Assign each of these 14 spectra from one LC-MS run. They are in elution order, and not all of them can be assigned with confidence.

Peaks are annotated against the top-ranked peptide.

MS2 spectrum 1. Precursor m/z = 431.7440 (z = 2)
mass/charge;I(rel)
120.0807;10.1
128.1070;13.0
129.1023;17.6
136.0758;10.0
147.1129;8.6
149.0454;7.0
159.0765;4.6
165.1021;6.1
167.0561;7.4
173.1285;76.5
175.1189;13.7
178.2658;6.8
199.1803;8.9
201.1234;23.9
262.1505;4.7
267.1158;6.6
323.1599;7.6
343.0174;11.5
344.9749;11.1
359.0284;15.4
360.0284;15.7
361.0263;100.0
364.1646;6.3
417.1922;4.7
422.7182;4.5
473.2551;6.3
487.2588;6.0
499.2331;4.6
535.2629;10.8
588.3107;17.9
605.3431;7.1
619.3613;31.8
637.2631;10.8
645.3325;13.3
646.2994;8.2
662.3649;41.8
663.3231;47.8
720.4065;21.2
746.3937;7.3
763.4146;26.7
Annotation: 147.1129 y1, 605.3431 y5, 662.3649 y6, 763.4146 y7, 201.1234 b2, 129.1023 y1-H2O, 645.3325 y6-NH3, 746.3937 y7-NH3, 173.1285 a2, 417.1922 internal-GGMK(+43.01)
Best candidate: VTGGMK(+43.01)VK 0.90
Modifications: carbamylation on K6; Monoisotopic mass: 861.4742 Da; Bonds covered: 4 of 7; From protein: Small ribosomal subunit protein uS11 (Rps14, P62264); Position in protein: 56-63; Neutral mass: 861.473 Da

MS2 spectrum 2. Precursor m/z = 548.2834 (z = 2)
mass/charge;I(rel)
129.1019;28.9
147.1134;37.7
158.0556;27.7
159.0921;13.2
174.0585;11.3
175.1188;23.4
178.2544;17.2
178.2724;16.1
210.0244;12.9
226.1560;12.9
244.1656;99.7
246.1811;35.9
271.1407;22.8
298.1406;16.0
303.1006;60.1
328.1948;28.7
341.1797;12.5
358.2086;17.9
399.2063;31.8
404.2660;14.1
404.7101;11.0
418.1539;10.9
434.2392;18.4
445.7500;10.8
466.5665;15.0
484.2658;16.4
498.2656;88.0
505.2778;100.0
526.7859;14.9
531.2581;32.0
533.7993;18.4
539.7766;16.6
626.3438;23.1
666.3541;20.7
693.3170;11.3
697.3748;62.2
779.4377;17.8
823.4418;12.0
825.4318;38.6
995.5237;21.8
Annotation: 175.1188 y1, 626.3438 y5, 825.4318 y7, 158.0556 b1, 271.1407 b2, 399.2063 b3, 697.3748 b6, 404.7101 y7-NH3^2, 539.7766 precursor-NH3^2
Best candidate: (+43.01)-NLQAQVSHR 0.80; else something else 0.20
Neutral mass: 1094.552 Da

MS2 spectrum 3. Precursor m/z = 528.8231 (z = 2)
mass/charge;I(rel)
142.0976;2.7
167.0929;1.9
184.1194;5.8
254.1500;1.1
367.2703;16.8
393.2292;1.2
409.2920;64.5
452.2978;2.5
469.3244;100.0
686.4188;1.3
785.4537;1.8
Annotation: 686.4188 y6, 254.1500 b3-H2O
Best candidate: VATVPGTLK(+43.01)K 0.35; else something else 0.65
Neutral mass: 1055.632 Da

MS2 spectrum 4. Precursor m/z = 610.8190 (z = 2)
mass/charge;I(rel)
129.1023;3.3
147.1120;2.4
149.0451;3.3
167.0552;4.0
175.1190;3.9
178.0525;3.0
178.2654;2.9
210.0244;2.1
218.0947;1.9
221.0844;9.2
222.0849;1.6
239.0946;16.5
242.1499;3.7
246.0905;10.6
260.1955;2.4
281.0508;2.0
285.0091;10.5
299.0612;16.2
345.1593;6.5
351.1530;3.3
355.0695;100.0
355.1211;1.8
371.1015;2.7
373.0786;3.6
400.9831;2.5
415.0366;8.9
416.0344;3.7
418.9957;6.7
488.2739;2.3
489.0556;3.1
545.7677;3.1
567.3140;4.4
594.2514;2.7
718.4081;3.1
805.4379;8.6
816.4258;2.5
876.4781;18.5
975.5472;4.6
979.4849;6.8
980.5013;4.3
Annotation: 147.1120 y1, 718.4081 y7, 805.4379 y8, 876.4781 y9, 975.5472 y10, 488.2739 y10^2, 246.0905 b2, 345.1593 b3, 129.1023 y1-H2O, 218.0947 a2
Best candidate: (+43.01)-AMVASGSELGKK 0.35; else something else 0.65
Neutral mass: 1219.623 Da

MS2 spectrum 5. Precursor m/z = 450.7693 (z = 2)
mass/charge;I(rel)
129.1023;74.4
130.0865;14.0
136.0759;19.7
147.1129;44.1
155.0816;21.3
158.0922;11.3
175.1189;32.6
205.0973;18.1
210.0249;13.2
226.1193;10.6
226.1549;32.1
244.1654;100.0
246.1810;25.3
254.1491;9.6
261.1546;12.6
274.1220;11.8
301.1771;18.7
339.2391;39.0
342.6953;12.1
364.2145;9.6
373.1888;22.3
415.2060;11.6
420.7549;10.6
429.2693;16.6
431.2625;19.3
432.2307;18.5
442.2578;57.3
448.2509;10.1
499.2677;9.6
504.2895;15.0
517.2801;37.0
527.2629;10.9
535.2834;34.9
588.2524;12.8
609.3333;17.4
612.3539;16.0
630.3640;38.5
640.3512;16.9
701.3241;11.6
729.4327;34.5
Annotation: 147.1129 y1, 244.1654 y2, 517.2801 y4, 630.3640 y5, 729.4327 y6, 129.1023 y1-H2O, 130.0865 y1-NH3, 226.1549 y2-H2O, 339.2391 y3-H2O, 499.2677 y4-H2O, 254.1491 b2-NH3, 527.2629 b4-NH3, 640.3512 b5-NH3, 442.2578 precursor-NH3^2, 373.1888 internal-VIC(+57.02)
Best candidate: (+43.01)-KVIC(+57.02)IPK 0.90
Modifications: carbamylation on the N-terminus and carbamidomethylation on C4; Monoisotopic mass: 899.5263 Da; Bonds covered: 5 of 6; From protein: Aldo-keto reductase family 1 member A1 (Akr1a1, Q9JII6); Position in protein: 257-263; Neutral mass: 899.524 Da

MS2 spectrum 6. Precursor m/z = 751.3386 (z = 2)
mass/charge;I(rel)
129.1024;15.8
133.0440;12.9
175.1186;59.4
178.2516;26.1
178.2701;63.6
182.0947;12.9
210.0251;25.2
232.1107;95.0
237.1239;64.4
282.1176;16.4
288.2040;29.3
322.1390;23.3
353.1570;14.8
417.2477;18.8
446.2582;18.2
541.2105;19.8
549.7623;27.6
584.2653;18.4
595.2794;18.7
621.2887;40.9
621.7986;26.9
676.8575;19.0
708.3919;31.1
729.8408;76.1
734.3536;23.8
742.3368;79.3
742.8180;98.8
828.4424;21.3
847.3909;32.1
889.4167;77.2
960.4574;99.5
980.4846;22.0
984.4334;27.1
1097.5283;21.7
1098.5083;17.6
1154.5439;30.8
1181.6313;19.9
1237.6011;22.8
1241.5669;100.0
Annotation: 175.1186 y1, 595.2794 y5, 889.4167 y7, 960.4574 y8, 1097.5283 y9, 1154.5439 y10, 1241.5669 y11, 621.2887 y11^2, 541.2105 b5, 133.0440 a1, 232.1107 a2, 282.1176 internal-SGH, 353.1570 internal-SGHA
Best candidate: C(+57.02)VSGHAFFYAGER with an M+1 precursor 0.99
Modifications: carbamidomethylation on C1; Monoisotopic mass: 1499.6616 Da; Bonds covered: 7 of 12; From protein: Meprin A subunit alpha (Mep1a, P28825); Position in protein: 697-709; Neutral mass: 1500.663 Da (M+1 peak)

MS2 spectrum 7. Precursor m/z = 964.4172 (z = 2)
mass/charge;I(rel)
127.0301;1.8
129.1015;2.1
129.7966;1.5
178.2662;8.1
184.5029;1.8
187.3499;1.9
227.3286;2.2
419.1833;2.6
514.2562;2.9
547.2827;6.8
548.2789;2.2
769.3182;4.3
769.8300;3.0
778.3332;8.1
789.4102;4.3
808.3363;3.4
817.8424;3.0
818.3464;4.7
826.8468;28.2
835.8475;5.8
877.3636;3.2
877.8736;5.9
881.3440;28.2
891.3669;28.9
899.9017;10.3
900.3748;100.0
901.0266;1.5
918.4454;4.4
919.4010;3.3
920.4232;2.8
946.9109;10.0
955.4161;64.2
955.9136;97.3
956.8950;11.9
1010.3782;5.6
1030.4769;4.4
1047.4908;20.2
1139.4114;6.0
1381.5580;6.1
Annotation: 547.2827 y4, 789.4102 y6, 918.4454 y7, 1047.4908 y8, 881.3440 b8, 1010.3782 b9, 1139.4114 b10, 1381.5580 b12, 769.3182 b13^2, 826.8468 b14^2, 891.3669 b15^2, 129.1015 y1-H2O, 1030.4769 y8-NH3, 817.8424 b14-H2O^2, 818.3464 b14-NH3^2, 955.4161 precursor-H2O^2, 955.9136 precursor-NH3^2
Best candidate: EAINQGMDEELERDEK + a sodium ion in place of a proton (+21.982 Da) (site open) 0.40; else something else 0.60
Neutral mass: 1926.820 Da

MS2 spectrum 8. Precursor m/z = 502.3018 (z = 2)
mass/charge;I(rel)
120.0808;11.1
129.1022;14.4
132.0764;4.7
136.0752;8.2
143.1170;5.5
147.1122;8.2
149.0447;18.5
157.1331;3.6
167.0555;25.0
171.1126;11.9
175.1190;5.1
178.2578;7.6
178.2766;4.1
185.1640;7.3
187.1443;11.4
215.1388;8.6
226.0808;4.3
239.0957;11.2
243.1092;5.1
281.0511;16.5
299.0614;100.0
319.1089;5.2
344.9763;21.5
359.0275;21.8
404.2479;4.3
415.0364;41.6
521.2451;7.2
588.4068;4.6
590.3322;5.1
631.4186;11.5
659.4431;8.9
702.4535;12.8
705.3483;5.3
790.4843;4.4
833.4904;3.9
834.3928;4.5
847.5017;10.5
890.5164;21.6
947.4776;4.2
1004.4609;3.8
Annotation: 147.1122 y1, 631.4186 y5, 702.4535 y6, 833.4904 y7, 890.5164 y8, 171.1126 b2, 129.1022 y1-H2O, 143.1170 a2
Best candidate: IGMASLK(+43.01)IK 0.85; else something else 0.15
Modifications: carbamylation on K7; Monoisotopic mass: 1002.5896 Da; Bonds covered: 5 of 8; From protein: Long-chain fatty acid transport protein 2 (Slc27a2, O35488); Position in protein: 524-532; Neutral mass: 1002.589 Da

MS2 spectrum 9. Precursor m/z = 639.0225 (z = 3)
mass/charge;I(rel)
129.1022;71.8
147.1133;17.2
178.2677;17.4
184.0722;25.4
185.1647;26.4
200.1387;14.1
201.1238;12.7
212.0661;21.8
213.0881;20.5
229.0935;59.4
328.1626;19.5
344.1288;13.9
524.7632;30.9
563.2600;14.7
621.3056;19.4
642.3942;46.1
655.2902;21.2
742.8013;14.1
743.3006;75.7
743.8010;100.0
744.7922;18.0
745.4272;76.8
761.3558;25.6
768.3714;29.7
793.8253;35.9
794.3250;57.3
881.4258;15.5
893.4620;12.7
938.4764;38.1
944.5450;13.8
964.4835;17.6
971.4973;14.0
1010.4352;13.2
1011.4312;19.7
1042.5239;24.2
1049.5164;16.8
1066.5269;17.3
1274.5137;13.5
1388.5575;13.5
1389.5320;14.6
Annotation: none made
Best candidate: unknown
Neutral mass: 1914.046 Da

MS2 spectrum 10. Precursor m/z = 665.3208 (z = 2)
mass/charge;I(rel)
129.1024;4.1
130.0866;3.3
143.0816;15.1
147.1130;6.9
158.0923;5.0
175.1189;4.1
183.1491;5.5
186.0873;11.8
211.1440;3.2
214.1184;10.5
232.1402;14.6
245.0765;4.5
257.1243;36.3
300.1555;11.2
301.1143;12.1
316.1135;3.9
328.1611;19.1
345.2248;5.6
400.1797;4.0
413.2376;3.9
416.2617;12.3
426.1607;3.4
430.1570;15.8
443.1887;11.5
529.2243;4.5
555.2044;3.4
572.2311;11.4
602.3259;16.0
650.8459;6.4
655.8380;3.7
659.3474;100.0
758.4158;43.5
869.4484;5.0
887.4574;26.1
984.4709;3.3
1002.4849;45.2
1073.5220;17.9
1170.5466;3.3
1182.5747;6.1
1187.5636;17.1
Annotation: 175.1189 y1, 232.1402 y2, 345.2248 y3, 416.2617 y4, 602.3259 y6, 659.3474 y7, 758.4158 y8, 887.4574 y9, 1002.4849 y10, 1073.5220 y11, 1187.5636 y12, 143.0816 b1, 257.1243 b2, 328.1611 b3, 443.1887 b4, 572.2311 b5, 158.0923 y1-NH3, 869.4484 y9-H2O, 984.4709 y10-H2O, 1170.5466 y12-NH3, 426.1607 b4-NH3, 555.2044 b5-NH3, 186.0873 internal-NA, 214.1184 internal-VGG, 245.0765 internal-DE, 301.1143 internal-NAD, 316.1135 internal-ADE, 430.1570 internal-NADE
Best candidate: (+43.01)-VNADEVGGEALGR 0.85; else something else 0.15
Modifications: carbamylation on the N-terminus; Monoisotopic mass: 1328.6321 Da; Bonds covered: 11 of 12; Neutral mass: 1328.627 Da

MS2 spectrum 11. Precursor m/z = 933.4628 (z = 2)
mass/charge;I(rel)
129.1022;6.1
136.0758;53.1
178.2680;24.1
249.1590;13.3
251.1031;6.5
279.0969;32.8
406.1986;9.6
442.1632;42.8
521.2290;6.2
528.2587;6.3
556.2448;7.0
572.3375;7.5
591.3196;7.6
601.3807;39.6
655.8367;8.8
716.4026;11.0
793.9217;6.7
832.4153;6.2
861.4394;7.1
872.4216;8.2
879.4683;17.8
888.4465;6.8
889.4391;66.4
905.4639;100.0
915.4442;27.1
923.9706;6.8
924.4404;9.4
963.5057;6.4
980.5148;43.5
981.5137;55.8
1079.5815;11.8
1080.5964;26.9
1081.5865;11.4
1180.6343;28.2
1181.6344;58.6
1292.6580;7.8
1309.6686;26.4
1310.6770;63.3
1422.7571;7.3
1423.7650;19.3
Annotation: 601.3807 y5, 716.4026 y6, 879.4683 y7, 980.5148 y8, 1079.5815 y9, 1180.6343 y10, 1309.6686 y11, 1422.7571 y12, 279.0969 b2, 442.1632 b3, 129.1022 y1-H2O, 1292.6580 y11-NH3, 251.1031 a2, 406.1986 internal-YIE, 136.0758 Y immonium, 981.5137 y8 M+1, 1181.6344 y10 M+1, 1310.6770 y11 M+1, 1423.7650 y12 M+1
Best candidate: YDYIETVTYDGIQRK with an M+2 precursor 0.99
Modifications: none; Monoisotopic mass: 1862.9050 Da; Bonds covered: 9 of 14; From protein: Low-density lipoprotein receptor-related protein 2 (Lrp2, A2ARV4); Position in protein: 577-591; Neutral mass: 1864.911 Da (M+2 peak)

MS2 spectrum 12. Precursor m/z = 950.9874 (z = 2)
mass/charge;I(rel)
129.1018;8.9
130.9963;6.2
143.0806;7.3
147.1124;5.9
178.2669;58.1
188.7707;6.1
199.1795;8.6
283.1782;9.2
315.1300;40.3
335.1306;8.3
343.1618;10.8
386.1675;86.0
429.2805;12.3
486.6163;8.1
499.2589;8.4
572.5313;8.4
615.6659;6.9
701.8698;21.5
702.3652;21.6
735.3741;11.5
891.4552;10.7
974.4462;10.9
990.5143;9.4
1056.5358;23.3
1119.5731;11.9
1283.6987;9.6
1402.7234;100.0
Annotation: 147.1124 y1, 429.2805 y4, 891.4552 y8, 990.5143 y9, 1119.5731 y10, 1402.7234 y13, 701.8698 y13^2, 143.0806 b1, 315.1300 b3, 386.1675 b4, 499.2589 b5, 129.1018 y1-H2O, 283.1782 internal-PGK, 702.3652 y13^2 M+1
Best candidate: (+43.01)-VGDAIPSVEVFEGEPGKK 0.85; else something else 0.15
Modifications: carbamylation on the N-terminus; Monoisotopic mass: 1899.9578 Da; Bonds covered: 9 of 17; From protein: Peroxiredoxin-5, mitochondrial (Prdx5, P99029); Position in protein: 54-71; Neutral mass: 1899.960 Da

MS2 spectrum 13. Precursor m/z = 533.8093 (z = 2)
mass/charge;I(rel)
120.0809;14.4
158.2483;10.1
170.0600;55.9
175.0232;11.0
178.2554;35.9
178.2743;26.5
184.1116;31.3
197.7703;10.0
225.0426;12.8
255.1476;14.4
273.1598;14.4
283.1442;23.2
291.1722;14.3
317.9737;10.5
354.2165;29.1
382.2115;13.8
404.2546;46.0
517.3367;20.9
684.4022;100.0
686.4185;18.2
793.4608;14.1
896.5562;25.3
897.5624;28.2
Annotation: 793.4608 y6, 273.1598 b3, 255.1476 b3-H2O, 120.0809 F immonium
Best candidate: SGKTLKEFR with an M+1 precursor 0.25; else something else 0.75
Neutral mass: 1065.604 Da (M+1 peak)

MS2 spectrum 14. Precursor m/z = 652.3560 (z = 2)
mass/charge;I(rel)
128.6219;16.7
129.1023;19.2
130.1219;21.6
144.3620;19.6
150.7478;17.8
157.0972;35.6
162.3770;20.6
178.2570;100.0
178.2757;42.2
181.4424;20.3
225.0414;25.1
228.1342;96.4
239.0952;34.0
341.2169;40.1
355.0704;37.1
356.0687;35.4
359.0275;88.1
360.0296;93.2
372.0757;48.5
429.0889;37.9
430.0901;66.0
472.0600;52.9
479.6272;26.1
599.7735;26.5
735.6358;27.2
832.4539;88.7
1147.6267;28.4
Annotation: 832.4539 y7, 1147.6267 y10, 157.0972 b1, 228.1342 b2, 341.2169 b3, 129.1023 a1
Best candidate: (+43.01)-IALMPLFQAEK 0.40; else something else 0.60
Neutral mass: 1302.697 Da

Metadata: The analysed material came from Mus musculus. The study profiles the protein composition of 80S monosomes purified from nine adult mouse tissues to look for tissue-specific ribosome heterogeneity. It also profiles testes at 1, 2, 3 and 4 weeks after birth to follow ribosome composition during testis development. 80S monosomes isolated; proteins extracted in urea buffer, trypsin digested, desalted on tC18 Sep-Pak; nanoLC (Easy-nLC 1200, PepMap C18 trap and 25 cm analytical column) coupled to Orbitrap Fusion Lumos. Conditions of this sample: material: kidney; time: adult; extract: 80S ribosome (monosome) proteins. Enzymatic digestion was performed using trypsin. MS2 spectra: HCD, acquired on Orbitrap Fusion Lumos.